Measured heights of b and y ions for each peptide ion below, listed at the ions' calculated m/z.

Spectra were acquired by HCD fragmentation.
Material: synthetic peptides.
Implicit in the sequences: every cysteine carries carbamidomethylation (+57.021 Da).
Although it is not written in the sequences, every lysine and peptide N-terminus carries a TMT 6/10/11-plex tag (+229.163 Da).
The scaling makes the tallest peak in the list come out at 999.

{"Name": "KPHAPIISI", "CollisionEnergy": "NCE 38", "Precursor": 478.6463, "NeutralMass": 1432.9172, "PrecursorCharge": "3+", "peak_mz": [132.102, 219.134, 294.218, 342.744, 411.274, 446.792, 495.318, 551.860, 587.428, 608.403, 821.540, 892.577], "y": [110, 200, 30, 20, 370, 999, 280, 370, 70, 40, 20, 20], "label": ["y1", "y2", "b1^2", "b2^2", "b3^2", "b4^2", "b5^2", "b6^2", "b1", "b7^2", "b3", "b4"]}

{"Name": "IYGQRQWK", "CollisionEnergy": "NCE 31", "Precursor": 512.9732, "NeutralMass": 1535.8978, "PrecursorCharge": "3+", "peak_mz": [281.681, 343.254, 345.710, 376.276, 423.761, 424.253, 487.790, 488.282, 506.318, 516.301, 562.355, 563.339, 581.322, 597.833, 691.398, 847.499], "y": [20, 150, 20, 320, 30, 280, 10, 80, 130, 40, 270, 150, 50, 270, 999, 10], "label": ["y2^2", "b1", "y3^2", "y1", "y4^2", "b5^2", "y5^2", "b6^2", "b2", "y6^2", "y2", "b3", "b7^2", "y7^2", "b4", "b5"]}

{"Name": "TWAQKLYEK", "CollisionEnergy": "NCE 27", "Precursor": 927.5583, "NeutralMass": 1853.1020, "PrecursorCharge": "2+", "peak_mz": [331.218, 376.276, 505.318, 517.297, 588.334, 633.895, 668.382, 716.393, 762.453, 1073.651, 1138.724, 1186.735, 1337.819, 1478.841], "y": [450, 999, 569, 450, 320, 470, 539, 350, 719, 340, 320, 460, 270, 470], "label": ["b1", "y1", "y2", "b2", "b3", "y6^2", "y3", "b4", "y8^2", "b5", "y5", "b6", "y7", "b8"]}